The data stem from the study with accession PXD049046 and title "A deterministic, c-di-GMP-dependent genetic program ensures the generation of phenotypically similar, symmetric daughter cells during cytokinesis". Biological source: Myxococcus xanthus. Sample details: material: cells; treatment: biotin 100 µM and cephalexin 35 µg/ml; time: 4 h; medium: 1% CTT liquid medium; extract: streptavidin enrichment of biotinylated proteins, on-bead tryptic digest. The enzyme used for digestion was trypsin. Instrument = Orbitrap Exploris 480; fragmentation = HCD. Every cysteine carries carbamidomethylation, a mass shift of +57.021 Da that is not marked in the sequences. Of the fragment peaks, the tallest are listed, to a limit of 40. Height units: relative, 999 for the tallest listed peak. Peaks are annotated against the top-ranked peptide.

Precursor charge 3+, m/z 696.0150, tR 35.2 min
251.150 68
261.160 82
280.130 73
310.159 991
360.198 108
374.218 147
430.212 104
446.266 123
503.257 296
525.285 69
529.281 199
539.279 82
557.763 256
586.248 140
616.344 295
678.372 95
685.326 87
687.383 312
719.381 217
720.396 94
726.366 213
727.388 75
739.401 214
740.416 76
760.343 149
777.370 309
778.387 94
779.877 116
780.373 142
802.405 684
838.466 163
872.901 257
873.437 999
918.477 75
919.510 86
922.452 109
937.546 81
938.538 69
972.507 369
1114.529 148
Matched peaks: 374.218 [y3+], 503.257 [y4+], 616.344 [y5+], 687.383 [y6+], 802.405 [y7+], 873.437 [y8+], 972.507 [y9+], 430.212 [b4+], 529.281 [b5+], 760.343 [b7+], 1114.529 [b8+], 557.763 [b8++], 525.285 [int AK(bio)V], 586.248 [int CAK(bio)]
Best hit: MLGQVCAK(bio)VADAIEAQR
How sure: 90%
Other possibilities: none in contention
Modifications: biotinylation on K8
Formula: C87H148N26O27S3
Calculated monoisotopic mass: 2085.0169 Da
Explained intensity: 50%
Bond coverage: 10 of 16
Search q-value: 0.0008
Measured neutral mass: 2085.023 Da
Order not shown by the fragments: M1-Q4, C6-A7, A15-R17